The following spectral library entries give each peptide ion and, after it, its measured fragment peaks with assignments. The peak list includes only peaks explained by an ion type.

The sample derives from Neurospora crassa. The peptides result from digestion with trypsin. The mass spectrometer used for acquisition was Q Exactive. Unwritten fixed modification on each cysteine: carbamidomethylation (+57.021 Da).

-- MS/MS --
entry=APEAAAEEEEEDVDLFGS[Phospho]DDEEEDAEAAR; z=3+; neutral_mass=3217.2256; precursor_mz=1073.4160
Peak m/z   I(rel)     label
================================
102.056    26         immonium E
120.081    100        immonium F
141.102    12         a2
158.093    10         y1-NH3
169.097    19         b2
175.119    73         y1
187.108    23         DV-CO internal
201.088    19         EA internal
201.124    18         DL-CO internal
215.103    27         DV internal
227.067    10         ED-H2O internal
227.103    27         PE internal
229.117    9          DL internal
241.082    24         EE-H2O internal
245.077    20         ED internal
246.157    45         y2
259.093    27         EE internal
280.130    9          b3-H2O
298.140    60         b3
317.194    87         y3
330.130    29         AEE internal
356.109    15         EED-H2O internal
369.178    38         b4
370.126    11         EEE-H2O internal
374.121    12         EED internal
388.136    14         EEE internal
412.221    17         a5
440.215    43         b5
446.237    40         y4
459.171    10         AEEE internal
511.253    26         b6
517.274    75         y5
569.259    14         PEAAAE internal
632.302    47         y6
640.295    29         b7
761.348    45         y7
761.799    12         y14-H3PO4^2
769.338    19         b8
890.388    41         y8
898.380    19         b9
1001.419   10         y9-H2O
1019.430   25         y9
1027.419   18         b10
1134.457   20         y10
1156.467   10         b11
1271.493   23         b12
1375.527   47         y13-H3PO4
1485.593   9          b14
1522.594   14         y14-H3PO4
Probability: 99%